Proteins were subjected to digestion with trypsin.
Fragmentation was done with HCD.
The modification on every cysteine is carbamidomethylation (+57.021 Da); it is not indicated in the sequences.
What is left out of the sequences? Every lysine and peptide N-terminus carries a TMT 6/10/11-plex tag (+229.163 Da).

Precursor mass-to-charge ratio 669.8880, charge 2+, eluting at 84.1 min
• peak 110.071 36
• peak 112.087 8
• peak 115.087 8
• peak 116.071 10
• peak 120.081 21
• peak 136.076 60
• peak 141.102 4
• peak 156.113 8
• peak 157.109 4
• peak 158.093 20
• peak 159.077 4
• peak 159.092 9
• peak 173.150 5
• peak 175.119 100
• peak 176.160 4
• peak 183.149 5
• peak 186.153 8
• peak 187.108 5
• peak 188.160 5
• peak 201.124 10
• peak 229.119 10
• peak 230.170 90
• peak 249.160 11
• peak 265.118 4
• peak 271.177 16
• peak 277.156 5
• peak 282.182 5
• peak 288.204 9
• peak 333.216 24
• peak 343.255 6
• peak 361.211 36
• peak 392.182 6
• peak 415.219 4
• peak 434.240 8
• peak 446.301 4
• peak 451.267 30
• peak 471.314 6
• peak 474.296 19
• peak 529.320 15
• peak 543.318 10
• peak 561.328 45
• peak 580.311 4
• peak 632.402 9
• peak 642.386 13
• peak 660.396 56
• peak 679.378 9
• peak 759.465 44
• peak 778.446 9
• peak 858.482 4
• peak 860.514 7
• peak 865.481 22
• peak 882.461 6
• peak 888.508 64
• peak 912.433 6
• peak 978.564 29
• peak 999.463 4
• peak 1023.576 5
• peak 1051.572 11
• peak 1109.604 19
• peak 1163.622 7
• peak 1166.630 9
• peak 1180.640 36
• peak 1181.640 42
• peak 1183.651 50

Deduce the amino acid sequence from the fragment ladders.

In neutral form, the 2+ precursor at m/z 669.8880 has a mass of 1337.761 Da.

From a start of water plus a proton (19.018), the y ions read from the C-terminal end:
y1 175.119: +156.101 = R
y2 288.204: +113.085 = L/I
y3 451.267: +163.063 = Y
y4 580.311: +129.044 = E
y5 679.378: +99.067 = V
y6 778.446: +99.068 = V
y7 865.481: +87.035 = S
y8 978.564: +113.083 = L/I
From: last y ion; to: whole peptide (MH+); difference: 360.20 = M with the terminal +229.16

Take a proton (1.007) as the start and read the b series from the N-terminus:
b1 361.211: +360.204 = M with the terminal +229.16
b2 474.296: +113.085 = L/I
b3 561.328: +87.032 = S
b4 660.396: +99.068 = V
b5 759.465: +99.069 = V
b6 888.508: +129.043 = E
b7 1051.572: +163.064 = Y
From: last b ion; to: whole peptide (MH+ - H2O); difference: 269.19 = a gap that may be L/I + R (this step gives no order)

Peptide match MLSVVEYLR; calc. mass 1337.758 Da. The masses do not tell L from I, so that choice is not read from the ladders.

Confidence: 0.99
Labelled peaks: Imm-R-NH3 at 112.09; Imm-Y at 136.08; y(1)-H2O+ at 157.11; y(1)-NH3+ at 158.09; y(1)+ at 175.12; int SV at 187.11; int LS at 201.12; int VE at 229.12; tag ion at 230.17; int YL-CO at 249.16; y(2)-NH3+ at 271.18; int YL at 277.16; y(2)+ at 288.20; a(1)+ at 333.22; b(1)+ at 361.21; int VEY at 392.18; int SVVE at 415.22; y(3)-NH3+ at 434.24; a(2)+ at 446.30; y(3)+ at 451.27; b(2)+ at 474.30; b(3)-H2O+ at 543.32; b(3)+ at 561.33; y(4)+ at 580.31; a(4)+ at 632.40; b(4)-H2O+ at 642.39; b(4)+ at 660.40; y(5)+ at 679.38; b(5)+ at 759.47; y(6)+ at 778.45; a(6)+ at 860.51; y(7)+ at 865.48; b(6)+ at 888.51; y(8)+ at 978.56; a(7)+ at 1023.58; b(7)+ at 1051.57